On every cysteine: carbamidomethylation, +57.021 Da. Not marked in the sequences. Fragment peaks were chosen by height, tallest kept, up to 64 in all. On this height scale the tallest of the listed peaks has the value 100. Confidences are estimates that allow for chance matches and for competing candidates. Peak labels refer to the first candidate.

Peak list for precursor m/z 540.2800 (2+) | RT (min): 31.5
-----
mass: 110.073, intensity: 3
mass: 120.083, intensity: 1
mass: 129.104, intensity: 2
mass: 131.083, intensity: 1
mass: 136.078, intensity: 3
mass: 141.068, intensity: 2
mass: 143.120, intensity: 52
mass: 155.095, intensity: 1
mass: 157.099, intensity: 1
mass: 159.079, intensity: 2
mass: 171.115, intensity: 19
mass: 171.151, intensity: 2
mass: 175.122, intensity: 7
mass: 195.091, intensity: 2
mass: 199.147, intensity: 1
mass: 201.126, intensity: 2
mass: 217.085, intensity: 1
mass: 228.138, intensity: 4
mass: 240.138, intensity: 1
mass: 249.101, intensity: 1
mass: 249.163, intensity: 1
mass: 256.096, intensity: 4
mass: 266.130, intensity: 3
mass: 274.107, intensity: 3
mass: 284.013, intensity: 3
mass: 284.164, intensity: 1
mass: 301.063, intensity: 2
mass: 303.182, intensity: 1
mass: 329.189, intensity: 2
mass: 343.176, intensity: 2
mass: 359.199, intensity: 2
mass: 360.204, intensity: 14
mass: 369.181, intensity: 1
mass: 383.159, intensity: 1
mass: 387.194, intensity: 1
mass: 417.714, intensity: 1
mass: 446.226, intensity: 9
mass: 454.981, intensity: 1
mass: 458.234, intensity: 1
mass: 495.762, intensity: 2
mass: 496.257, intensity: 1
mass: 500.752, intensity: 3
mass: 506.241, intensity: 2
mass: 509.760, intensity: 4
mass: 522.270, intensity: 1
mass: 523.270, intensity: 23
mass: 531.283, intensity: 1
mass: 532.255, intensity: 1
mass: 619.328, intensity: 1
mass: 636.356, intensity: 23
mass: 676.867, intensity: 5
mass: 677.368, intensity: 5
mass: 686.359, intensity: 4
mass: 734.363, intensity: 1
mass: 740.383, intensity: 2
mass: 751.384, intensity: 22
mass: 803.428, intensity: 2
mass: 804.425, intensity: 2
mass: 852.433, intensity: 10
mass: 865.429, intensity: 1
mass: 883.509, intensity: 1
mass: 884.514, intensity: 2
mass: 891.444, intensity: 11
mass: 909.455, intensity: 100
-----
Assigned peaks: 129.10 internal-VG-28, 131.08 internal-GT-28, 136.08 immonium Y, 141.07 internal-GT-18, 143.12 a2, 157.10 internal-VG, 159.08 internal-GT, 171.12 b2, 175.12 y1, 217.09 internal-TD, 228.14 b3, 256.10 internal-GTD-18, 274.11 internal-GTD, 303.18 y2, 329.19 b4, 343.18 y3-17, 360.20 y3, 387.19 internal-GTDL, 417.71 y7-18^2+, 446.23 y8-18^2+, 495.76 y9-18^2+, 496.26 y9-17^2+, 506.24 y4-17, 523.27 y4, 531.28 prec-18^2+, 619.33 y5-17, 636.36 y5, 734.36 y6-17, 751.38 y6, 852.43 y7, 891.44 y8-18, 909.46 y8
Candidates, best first:
1. AVGTDLYGQR (99%)
Calculated monoisotopic mass: 1078.5407 Da
Mass error: +4.4 ppm
Matched intensity: 84%
Cleavages seen: 8 of 9
Protein match: Glucose-fructose oxidoreductase domain-containing protein 1 (GFOD1, Q9NXC2)
Species: Homo sapiens
Precursor neutral mass: 1078.545 Da
Stretches of unproven order: A1-V2

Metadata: organism=Homo sapiens. Spectra were acquired by HCD fragmentation.